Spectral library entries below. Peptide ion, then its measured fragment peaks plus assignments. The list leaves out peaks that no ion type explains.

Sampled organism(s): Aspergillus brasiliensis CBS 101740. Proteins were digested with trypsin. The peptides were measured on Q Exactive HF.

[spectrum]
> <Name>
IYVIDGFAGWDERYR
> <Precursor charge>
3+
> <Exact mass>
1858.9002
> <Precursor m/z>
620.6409
Ion m/z   rel_int   assignment
136.075   917       immonium Y
175.118   138       y1
205.098   109       int(GF)
249.159   919       a2
277.154   603       b2
338.180   120       y2
491.230   97        y7^2
526.747   97        y8^2
623.328   135       y4
628.791   1000      y10^2
686.305   175       y11^2
742.850   437       y12^2
743.348   447       y12^2 13C
792.380   756       y13^2
873.909   193       y14^2
Reliability: 99%

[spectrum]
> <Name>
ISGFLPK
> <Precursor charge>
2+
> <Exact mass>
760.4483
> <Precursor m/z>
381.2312
Ion m/z   rel_int   assignment
70.066    39        immonium P
84.081    35        immonium K-17
86.097    1000      immonium L/I
120.081   126       immonium F
129.102   49        y1-18
147.112   53        y1
173.128   111       a2
201.123   49        b2
226.154   76        y2-18
244.165   564       y2
292.129   142       int(SGF)
357.248   48        y3
561.335   45        y5
648.375   138       y6
Reliability: 99%